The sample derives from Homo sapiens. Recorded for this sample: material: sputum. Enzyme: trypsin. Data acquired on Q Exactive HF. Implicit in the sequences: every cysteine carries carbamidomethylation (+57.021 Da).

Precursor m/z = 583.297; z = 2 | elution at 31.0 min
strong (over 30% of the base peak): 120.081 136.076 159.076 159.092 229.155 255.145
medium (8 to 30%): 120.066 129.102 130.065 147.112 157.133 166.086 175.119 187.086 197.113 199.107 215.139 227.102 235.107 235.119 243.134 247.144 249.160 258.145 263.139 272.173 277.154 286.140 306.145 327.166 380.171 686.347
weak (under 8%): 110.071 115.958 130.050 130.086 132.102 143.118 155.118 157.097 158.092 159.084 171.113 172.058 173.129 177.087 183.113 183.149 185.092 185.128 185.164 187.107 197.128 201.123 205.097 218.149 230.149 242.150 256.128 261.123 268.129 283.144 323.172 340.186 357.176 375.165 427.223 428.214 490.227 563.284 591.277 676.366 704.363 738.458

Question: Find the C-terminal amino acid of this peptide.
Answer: T, threonine.

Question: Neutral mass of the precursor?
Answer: With 1.00728 as the proton mass, (m/z − 1.00728) × 2 = 1164.579 Da.

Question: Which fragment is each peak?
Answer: 120.07: y1, 177.09: y2, 199.11: b2, 286.14: b3, 357.18: b4, 428.21: b5, 591.28: b6, 704.36: b7, 159.08: y2-H2O, 268.13: b3-H2O, 686.35: b7-H2O, 171.11: a2, 258.15: a3, 563.28: a6, 676.37: a7, 256.13: PSA internal, 306.15: AAY internal, 327.17: PSAA internal, 490.23: PSAAY internal, 136.08: immonium Y, 159.09: immonium W

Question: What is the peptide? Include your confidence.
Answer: TPSAAYLWVGT, 0.99

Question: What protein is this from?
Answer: Gelsolin (GSN, P06396), residues 598 to 608.

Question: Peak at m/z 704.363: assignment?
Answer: m/z: 704.363 | Ion: b7 | Description: the first 7 residues (TPSAAYL), charge 1+